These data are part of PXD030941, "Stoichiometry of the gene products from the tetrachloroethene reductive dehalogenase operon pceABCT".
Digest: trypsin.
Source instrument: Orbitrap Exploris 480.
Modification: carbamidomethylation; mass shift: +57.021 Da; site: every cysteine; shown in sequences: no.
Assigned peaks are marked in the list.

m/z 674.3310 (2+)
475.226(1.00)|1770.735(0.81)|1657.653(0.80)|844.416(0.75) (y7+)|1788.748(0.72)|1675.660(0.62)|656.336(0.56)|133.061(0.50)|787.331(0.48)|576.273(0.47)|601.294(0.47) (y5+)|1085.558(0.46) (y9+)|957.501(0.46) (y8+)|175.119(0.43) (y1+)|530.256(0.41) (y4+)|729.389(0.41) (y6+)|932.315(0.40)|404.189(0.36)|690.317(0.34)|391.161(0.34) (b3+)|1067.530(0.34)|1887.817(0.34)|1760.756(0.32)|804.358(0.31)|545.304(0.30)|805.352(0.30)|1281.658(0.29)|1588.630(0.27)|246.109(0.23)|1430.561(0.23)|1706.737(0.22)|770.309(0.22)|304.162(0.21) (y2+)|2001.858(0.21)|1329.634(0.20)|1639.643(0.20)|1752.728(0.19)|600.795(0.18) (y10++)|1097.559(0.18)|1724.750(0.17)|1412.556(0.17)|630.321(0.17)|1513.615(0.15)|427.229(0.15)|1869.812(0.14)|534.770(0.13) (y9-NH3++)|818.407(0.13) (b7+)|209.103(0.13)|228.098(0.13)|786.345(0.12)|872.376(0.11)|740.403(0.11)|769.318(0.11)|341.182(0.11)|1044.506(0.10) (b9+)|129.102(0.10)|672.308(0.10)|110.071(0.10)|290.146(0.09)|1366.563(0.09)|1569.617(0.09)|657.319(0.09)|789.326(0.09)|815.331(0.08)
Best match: FDQIDKAPEER
Conf.: near certain
Formula: C58H90N16O21
Precursor error: +0.6 ppm
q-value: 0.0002
Observed mass: 1346.647 Da